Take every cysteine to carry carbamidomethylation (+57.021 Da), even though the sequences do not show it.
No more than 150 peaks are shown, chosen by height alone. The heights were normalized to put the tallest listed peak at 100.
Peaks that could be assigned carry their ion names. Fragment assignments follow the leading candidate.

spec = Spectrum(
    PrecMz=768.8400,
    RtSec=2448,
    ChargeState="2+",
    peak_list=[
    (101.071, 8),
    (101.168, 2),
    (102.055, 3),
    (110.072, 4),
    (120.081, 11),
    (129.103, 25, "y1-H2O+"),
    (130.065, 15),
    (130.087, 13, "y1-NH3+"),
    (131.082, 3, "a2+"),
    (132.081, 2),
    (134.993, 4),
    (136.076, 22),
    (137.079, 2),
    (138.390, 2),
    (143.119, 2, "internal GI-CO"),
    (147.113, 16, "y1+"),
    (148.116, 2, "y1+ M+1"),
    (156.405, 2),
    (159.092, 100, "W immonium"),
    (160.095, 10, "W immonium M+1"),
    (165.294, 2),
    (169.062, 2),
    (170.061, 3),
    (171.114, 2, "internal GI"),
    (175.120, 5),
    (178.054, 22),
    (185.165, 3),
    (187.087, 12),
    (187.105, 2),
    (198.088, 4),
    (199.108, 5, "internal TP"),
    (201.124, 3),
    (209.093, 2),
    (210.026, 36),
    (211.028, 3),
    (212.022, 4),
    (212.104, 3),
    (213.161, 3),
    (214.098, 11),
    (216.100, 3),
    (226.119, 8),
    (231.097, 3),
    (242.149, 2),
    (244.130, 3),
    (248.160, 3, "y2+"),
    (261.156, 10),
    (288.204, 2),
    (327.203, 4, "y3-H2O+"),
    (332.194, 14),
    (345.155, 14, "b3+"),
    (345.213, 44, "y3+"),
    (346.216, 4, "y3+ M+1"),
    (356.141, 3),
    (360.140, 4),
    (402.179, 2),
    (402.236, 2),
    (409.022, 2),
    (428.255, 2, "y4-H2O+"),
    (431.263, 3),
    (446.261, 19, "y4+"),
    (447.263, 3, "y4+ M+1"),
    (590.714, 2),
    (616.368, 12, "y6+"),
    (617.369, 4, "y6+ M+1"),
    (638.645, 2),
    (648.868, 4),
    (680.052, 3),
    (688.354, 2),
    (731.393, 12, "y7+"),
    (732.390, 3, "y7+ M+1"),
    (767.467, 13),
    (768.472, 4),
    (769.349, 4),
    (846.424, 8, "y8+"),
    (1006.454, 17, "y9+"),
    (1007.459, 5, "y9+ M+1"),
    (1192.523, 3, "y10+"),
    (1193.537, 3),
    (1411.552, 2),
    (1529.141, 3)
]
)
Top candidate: SAWWCDN[Deamidated]GITPTK
Certainty: very strong
Mods: deamidation on N7; Formula: C68H97N17O22S; Monoisotopic mass: 1535.6715 Da; Explained intensity: 53%; Bonds covered: 9 of 12; Protein match: Sperm acrosome-associated protein 5 (SPACA5, Q96QH8); Protein positions: 81-93; Protein's organism: Homo sapiens; Residues the ladder does not order: S1-W3, G8-I9

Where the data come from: Taxonomy: Homo sapiens. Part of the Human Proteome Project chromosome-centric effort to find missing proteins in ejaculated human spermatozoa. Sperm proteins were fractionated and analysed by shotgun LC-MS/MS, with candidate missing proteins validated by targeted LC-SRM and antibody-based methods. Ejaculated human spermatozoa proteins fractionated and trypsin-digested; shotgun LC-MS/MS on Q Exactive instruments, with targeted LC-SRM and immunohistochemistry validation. Recorded for this sample: material: ejaculated spermatozoa. Fragmentation | HCD.